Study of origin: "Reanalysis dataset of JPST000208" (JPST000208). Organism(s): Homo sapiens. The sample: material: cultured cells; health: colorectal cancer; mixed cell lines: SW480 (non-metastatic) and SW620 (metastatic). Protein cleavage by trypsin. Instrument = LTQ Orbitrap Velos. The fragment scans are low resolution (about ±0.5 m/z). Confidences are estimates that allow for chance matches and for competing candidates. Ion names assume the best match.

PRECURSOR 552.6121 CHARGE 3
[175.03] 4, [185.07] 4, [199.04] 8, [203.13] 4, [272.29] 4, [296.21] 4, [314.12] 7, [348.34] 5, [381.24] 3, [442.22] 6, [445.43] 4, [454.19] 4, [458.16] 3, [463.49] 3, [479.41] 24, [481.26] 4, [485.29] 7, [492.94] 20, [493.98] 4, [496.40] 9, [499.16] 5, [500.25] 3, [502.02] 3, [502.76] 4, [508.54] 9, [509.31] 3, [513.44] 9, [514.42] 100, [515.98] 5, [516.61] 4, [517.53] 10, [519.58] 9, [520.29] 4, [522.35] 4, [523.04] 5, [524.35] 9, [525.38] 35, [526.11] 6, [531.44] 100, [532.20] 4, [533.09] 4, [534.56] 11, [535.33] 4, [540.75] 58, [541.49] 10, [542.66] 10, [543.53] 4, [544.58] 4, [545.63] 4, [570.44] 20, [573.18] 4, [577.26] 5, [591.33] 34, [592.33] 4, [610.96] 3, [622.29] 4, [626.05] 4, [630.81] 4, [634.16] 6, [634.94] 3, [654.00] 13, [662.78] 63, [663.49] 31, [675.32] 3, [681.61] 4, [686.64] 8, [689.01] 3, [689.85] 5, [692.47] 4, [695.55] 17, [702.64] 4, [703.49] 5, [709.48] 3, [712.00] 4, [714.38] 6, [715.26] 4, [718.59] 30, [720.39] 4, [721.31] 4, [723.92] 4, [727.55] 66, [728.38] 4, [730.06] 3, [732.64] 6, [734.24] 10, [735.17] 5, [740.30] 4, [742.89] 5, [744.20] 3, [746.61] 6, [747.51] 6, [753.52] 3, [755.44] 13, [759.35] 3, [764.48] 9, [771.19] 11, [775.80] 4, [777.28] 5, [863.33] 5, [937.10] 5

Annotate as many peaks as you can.
y3 at 381.24, y5 at 591.33, y9++ at 570.44, y11++ at 662.78, y12++ at 727.55, y13++ at 771.19, b2 at 203.13, b7 at 777.28, b13++ at 755.44, y11-H2O++ at 654.00, y12-H2O++ at 718.59, b9-H2O++ at 524.35, y5 iso1 at 592.33

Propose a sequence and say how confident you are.
DSEGKLM[Oxidation]C[Carbamidomethyl]KPIFSK 0.99

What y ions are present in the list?
y3, y5, y9, y11, y12 and y13.

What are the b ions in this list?
b2, b7 and b13.